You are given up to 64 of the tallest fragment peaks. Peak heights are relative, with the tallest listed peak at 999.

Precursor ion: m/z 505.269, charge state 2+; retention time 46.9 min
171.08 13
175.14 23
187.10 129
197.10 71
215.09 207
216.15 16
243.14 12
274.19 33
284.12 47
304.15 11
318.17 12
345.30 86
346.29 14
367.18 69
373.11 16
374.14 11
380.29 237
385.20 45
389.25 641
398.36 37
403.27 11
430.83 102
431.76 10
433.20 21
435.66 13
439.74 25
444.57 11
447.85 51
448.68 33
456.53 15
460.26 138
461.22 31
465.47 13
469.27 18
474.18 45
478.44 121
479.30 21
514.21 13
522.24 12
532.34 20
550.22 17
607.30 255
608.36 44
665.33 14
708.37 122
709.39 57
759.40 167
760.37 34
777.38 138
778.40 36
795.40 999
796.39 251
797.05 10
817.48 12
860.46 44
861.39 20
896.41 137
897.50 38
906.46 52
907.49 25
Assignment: ITSTFDAVR (confidence 99%)
Modified residues: none
Formula: C44H72N12O15
Calculated mass: 1008.5240 Da
Species: Mesomycoplasma hyopneumoniae
Residues whose order the peaks leave open: A7-V8
Labelled peaks: y_1 175.14, a_2 187.10, b_2-H2O 197.10, b_2 215.09, b_3-H2O 284.12, y_3 345.30, b_4-H2O 385.20, y_7-H2O++ 389.25, y_7++ 398.36, b_4 403.27, y_8-H2O++ 439.74, y_4 460.26, y_4 M+1 461.22, b_5-H2O 532.34, y_5 607.30, y_5 M+1 608.36, b_6 665.33, y_6 708.37, y_6 M+1 709.39, y_7-H2O 777.38, y_7 795.40, y_7 M+1 796.39, y_8 896.41, y_8 M+1 897.50

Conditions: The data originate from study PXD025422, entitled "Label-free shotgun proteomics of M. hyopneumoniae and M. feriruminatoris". The study covers Mesomycoplasma hyopneumoniae 232 and Mycoplasma feriruminatoris. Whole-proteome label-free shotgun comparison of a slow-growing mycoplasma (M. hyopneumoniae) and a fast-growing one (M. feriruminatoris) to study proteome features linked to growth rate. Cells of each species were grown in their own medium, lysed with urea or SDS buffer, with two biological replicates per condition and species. Washed cell pellets lysed in urea or SDS (FASP) buffer, reduced, alkylated, digested with Lys-C then trypsin, C18 desalted; nanoLC C18 120 min gradient on LTQ-Orbitrap Velos Pro, positive DDA top-20 CID. Recorded for this sample: strain: 232; material: cells; medium: Hayflick medium without glucose with 0.5% sodium pyruvate; time: 48 h growth. Enzyme used for proteolysis: trypsin. Instrument: LTQ Orbitrap Velos; fragmentation: CID. Fragment m/z values are accurate only to about 0.5.